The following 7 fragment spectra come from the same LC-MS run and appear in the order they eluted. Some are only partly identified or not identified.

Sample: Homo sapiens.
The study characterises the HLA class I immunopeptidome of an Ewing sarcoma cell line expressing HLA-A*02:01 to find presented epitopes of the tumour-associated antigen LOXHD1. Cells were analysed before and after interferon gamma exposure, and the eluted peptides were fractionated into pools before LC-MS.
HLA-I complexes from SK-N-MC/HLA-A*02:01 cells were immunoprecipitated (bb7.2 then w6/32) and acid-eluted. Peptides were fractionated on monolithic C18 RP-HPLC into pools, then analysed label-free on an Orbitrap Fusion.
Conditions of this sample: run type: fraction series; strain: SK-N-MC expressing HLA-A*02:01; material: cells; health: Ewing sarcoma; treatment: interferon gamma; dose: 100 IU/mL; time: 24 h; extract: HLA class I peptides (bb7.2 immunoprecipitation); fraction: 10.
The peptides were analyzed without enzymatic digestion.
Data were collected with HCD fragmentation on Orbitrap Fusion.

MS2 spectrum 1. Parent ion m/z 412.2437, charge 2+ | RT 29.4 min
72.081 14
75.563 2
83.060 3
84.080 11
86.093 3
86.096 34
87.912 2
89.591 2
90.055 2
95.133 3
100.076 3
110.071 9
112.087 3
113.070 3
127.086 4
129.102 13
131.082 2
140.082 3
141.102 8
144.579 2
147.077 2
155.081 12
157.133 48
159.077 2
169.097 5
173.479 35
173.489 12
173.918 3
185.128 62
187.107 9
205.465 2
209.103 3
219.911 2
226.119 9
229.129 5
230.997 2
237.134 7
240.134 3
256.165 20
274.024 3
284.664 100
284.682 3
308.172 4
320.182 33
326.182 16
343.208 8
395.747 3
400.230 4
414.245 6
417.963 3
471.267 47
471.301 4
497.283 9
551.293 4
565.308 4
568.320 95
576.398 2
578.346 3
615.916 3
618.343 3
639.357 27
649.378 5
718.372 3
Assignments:
90.06: y1
343.21: y3
414.25: y4
471.27: y5
568.32: y6
284.66: y6(2+)
639.36: y7
320.18: y7(2+)
185.13: b2
256.17: b3
229.13: y2-NH3
326.18: y3-NH3
551.29: y6-NH3
157.13: a2
127.09: internal-PG-CO
141.10: internal-AP-CO
155.08: internal-PG
169.10: internal-AP
226.12: internal-APG
86.10: immonium L/I
112.09: immonium R-NH3
Rank 1: ALAPGAPRA
Confidence: 0.95
Runners-up: -

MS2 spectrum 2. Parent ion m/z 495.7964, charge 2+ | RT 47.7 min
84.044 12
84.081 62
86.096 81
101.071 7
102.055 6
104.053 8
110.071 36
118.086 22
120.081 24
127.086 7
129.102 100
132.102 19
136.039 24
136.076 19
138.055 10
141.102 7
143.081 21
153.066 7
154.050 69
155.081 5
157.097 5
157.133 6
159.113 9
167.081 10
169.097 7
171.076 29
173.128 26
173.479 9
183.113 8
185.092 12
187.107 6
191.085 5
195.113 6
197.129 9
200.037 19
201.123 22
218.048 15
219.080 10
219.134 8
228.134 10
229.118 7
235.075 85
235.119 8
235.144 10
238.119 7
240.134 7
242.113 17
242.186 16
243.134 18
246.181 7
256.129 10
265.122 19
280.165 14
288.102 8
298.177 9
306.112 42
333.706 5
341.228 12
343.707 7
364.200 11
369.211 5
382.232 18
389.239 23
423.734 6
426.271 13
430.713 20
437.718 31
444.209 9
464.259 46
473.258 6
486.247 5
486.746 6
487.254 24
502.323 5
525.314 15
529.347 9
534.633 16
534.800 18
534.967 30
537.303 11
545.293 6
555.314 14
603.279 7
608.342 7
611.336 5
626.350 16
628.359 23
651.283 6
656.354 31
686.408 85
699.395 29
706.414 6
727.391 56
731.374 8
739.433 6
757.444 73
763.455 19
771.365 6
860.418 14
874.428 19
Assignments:
118.09: y1
246.18: y2
242.19: b2
545.29: b5
727.39: b7-H2O
364.20: b7-H2O(2+)
84.04: immonium E-H2O
84.08: immonium K-NH3
86.10: immonium L/I
102.06: immonium E
Rank 1: KLESSSLKV
Confidence: 0.30
Runners-up: anything else, probability 0.70
Likely interfering peptide: SM[Oxidation]APSLKEL [z=2] - y1 132.10, b2 235.08, b3 306.11, y3 389.24, y4 502.32, b6 603.28, y6 686.41, b7 731.37, y7 757.44, b8 860.42

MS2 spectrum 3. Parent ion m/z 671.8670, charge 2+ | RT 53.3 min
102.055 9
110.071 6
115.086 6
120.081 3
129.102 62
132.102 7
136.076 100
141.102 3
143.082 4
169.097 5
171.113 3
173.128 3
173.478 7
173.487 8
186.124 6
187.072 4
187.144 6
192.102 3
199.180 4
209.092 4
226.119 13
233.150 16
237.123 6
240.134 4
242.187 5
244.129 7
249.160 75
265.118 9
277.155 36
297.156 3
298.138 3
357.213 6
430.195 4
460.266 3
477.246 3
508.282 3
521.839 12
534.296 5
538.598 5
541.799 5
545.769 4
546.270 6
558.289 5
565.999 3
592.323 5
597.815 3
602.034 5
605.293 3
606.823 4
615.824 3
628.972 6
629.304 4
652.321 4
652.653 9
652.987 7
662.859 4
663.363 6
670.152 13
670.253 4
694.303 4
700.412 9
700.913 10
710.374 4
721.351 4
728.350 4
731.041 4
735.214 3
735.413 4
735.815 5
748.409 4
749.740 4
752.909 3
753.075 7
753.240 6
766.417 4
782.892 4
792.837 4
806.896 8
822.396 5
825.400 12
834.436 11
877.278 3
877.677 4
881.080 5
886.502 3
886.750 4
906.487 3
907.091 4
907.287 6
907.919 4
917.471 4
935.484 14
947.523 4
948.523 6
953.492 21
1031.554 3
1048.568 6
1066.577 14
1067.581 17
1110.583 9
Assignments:
132.10: y1
233.15: y2
710.37: y6
825.40: y7
953.49: y8
477.25: y8(2+)
1066.58: y9
277.16: b2
947.52: b8
1110.58: b9
935.48: y8-H2O
1048.57: y9-H2O
249.16: a2
662.86: precursor-H2O(2+)
186.12: internal-KG
187.07: internal-GE
237.12: internal-YT-CO
242.19: internal-LK
244.13: internal-KD
265.12: internal-YT
357.21: internal-LKD
430.20: internal-DKGE
102.06: immonium E
136.08: immonium Y
663.36: precursor-H2O(2+) M+1
1067.58: y9 M+1
Rank 1: YLLKDKGEYTL
Confidence: 0.98
Runners-up: -

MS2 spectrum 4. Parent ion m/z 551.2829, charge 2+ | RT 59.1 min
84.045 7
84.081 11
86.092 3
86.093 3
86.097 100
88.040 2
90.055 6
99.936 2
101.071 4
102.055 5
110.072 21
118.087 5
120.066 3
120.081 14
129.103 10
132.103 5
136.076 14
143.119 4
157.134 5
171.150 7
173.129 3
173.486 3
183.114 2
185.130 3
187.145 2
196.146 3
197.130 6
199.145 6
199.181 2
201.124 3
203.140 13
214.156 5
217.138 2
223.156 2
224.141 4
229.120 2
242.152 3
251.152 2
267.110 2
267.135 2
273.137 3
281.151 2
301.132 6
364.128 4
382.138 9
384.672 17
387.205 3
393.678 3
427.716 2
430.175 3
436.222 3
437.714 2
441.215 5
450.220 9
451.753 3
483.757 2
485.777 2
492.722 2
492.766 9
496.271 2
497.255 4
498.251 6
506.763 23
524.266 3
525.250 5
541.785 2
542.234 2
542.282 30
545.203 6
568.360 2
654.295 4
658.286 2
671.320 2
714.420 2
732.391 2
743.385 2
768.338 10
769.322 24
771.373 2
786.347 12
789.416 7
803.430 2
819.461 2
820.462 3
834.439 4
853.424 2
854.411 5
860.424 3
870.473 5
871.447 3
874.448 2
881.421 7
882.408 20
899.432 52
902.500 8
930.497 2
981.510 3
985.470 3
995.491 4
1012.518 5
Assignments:
90.06: y1
203.14: y2
860.42: y7
242.15: b2
671.32: b5
786.35: b6
393.68: b6(2+)
899.43: b7
450.22: b7(2+)
1012.52: b8
506.76: b8(2+)
185.13: y2-H2O
224.14: b2-H2O
387.21: b3-H2O
524.27: b4-H2O
525.25: b4-NH3
654.30: b5-NH3
768.34: b6-H2O
769.32: b6-NH3
384.67: b6-H2O(2+)
881.42: b7-H2O
882.41: b7-NH3
441.22: b7-H2O(2+)
995.49: b8-NH3
498.25: b8-NH3(2+)
101.07: a1
214.16: a2
201.12: internal-DL-CO
229.12: internal-DL
267.11: internal-HE
273.14: internal-YH-CO
301.13: internal-YH
364.13: internal-HED-H2O
382.14: internal-HED
430.18: internal-YHE
545.20: internal-YHED
84.05: immonium E-H2O
86.10: immonium L/I
88.04: immonium D
102.06: immonium E
110.07: immonium H
136.08: immonium Y
Rank 1: QLYHEDLLA
Confidence: 0.90
Runners-up: -

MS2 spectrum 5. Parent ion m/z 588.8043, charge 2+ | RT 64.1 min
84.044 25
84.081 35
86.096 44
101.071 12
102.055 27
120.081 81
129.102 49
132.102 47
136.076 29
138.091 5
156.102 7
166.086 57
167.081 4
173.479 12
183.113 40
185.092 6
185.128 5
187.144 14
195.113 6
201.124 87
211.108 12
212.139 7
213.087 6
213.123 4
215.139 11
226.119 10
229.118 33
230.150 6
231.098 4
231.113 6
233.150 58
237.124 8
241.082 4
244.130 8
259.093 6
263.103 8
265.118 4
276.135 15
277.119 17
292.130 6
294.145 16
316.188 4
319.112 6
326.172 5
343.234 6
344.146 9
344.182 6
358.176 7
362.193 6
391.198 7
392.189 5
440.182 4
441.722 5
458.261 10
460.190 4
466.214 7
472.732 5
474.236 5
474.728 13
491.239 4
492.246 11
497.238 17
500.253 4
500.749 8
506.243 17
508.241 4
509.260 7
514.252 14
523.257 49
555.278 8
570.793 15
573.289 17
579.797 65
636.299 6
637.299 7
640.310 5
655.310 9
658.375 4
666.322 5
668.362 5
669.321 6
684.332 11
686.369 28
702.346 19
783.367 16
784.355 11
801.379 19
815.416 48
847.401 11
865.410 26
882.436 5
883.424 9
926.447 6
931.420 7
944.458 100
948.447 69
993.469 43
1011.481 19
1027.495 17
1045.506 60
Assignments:
132.10: y1
233.15: y2
362.19: y3
491.24: y4
215.14: b2
316.19: b3
573.29: b5
686.37: b6
815.42: b7
944.46: b8
1045.51: b9
344.18: y3-H2O
555.28: b5-H2O
668.36: b6-H2O
926.45: b8-H2O
1027.50: b9-H2O
187.14: a2
658.38: a6
579.80: precursor-H2O(2+)
84.04: immonium E-H2O
86.10: immonium L/I
101.07: immonium Q
102.06: immonium E
Rank 1: LTTEQIEETL
Confidence: 0.98
Runners-up: -
Likely interfering peptide: EVFDKTYQF [z=2] - y1 166.09, b2 229.12, y2 294.15, y6 801.38, b7 883.42, y7 948.45, b8 1011.48

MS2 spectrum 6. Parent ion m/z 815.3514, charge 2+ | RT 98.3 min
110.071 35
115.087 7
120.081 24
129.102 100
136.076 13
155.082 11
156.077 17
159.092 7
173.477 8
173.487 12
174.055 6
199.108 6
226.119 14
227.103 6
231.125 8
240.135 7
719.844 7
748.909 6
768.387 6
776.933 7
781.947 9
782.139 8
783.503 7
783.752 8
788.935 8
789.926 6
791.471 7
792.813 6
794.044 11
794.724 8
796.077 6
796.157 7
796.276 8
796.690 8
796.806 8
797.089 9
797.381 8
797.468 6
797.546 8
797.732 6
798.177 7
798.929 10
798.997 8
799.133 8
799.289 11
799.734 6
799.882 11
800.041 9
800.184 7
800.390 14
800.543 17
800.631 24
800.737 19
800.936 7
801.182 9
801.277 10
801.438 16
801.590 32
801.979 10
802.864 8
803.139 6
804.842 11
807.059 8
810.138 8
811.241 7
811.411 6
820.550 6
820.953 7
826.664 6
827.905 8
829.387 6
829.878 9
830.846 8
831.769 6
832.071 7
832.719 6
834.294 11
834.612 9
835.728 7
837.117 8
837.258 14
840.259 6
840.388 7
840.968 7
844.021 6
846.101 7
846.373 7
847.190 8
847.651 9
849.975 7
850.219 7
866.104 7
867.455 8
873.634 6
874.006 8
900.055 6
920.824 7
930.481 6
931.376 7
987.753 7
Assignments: none
Rank 1: unassigned

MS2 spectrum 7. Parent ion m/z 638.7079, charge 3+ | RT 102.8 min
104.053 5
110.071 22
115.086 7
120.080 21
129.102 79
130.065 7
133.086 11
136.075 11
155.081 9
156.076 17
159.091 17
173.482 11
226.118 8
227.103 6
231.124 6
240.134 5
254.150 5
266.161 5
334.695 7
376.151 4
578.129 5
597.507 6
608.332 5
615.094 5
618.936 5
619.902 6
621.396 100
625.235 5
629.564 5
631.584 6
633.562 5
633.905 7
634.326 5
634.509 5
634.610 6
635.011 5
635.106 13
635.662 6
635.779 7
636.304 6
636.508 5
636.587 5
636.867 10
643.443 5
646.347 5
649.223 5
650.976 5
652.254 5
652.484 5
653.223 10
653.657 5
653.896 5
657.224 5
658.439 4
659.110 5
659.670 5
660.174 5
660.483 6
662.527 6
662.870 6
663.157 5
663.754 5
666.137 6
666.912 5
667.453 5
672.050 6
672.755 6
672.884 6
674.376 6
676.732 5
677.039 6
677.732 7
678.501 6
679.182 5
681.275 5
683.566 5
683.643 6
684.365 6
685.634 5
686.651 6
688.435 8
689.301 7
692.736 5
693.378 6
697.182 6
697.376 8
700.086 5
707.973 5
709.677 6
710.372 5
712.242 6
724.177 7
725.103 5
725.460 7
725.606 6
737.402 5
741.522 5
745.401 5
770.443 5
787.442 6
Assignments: none
Rank 1: no reliable match